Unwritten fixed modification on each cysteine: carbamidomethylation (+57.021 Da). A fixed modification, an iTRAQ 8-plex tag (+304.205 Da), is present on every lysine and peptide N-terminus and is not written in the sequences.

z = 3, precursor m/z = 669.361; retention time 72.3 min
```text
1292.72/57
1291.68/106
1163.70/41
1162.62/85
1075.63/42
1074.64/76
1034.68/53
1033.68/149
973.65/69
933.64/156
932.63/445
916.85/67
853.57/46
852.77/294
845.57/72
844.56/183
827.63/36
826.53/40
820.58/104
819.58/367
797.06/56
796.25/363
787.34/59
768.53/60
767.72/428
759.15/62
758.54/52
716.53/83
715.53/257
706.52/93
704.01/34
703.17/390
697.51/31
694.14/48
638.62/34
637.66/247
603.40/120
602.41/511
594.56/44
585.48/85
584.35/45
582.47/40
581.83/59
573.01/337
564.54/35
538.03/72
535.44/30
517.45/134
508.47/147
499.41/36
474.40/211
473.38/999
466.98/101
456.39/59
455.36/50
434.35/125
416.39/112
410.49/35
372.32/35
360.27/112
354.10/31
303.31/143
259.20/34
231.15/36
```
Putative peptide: ETNGLLTEELEGLQR
Chance of being right: 99%
Monoisotopic mass: 2005.0635 Da | Backbone bonds with an ion: 12 of 14 | Neutral mass: 2005.061 Da | Residues whose order the peaks leave open: N3-G4, Q14-R15
Assignments: 473.38 y4; 602.41 y5; 932.63 b6; 767.72 b11++; 703.17 b10++; 819.58 b5; 796.25 b12++; 573.01 b8-H2O++; 852.77 b13++; 715.53 y6; 637.66 b9-H2O++; 474.40 y4 iso1; 844.56 y7; 933.64 b6 iso1; 1033.68 b7; 508.47 b7-H2O++; 303.31 y2; 517.45 b7++ or b2-H2O; 434.35 b1; 603.40 y5 iso1; 416.39 y3; 1291.68 b9; 820.58 b5 iso1; 466.98 b6++; 706.52 b4; 1162.62 b8; 585.48 y10-H2O++ or y5-NH3; 716.53 y6 iso1; 1074.64 y9; 538.03 y9++; 845.57 y7 iso1; 973.65 y8; 456.39 y4-NH3; 581.83 b8++; 1292.72 b9 iso1; 1034.68 b7 iso1; 758.54 b11-H2O++; 455.36 y4-H2O; 694.14 b10-H2O++; 584.35 y5-H2O; 594.56 y10++; 1075.63 y9 iso1; 1163.70 b8 iso1; 826.53 y7-H2O; 697.51 y6-H2O; 535.44 b2

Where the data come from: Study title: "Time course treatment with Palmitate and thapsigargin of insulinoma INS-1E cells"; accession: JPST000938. Sample origin: Rattus rattus. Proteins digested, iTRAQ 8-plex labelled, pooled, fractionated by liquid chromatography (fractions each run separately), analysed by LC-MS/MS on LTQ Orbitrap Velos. Sample details: material: INS-1E insulinoma cells; strain: INS-1E. The digest was prepared with trypsin. Instrument and fragmentation method: LTQ Orbitrap Velos, CID. Fragment m/z values are accurate only to about 0.5.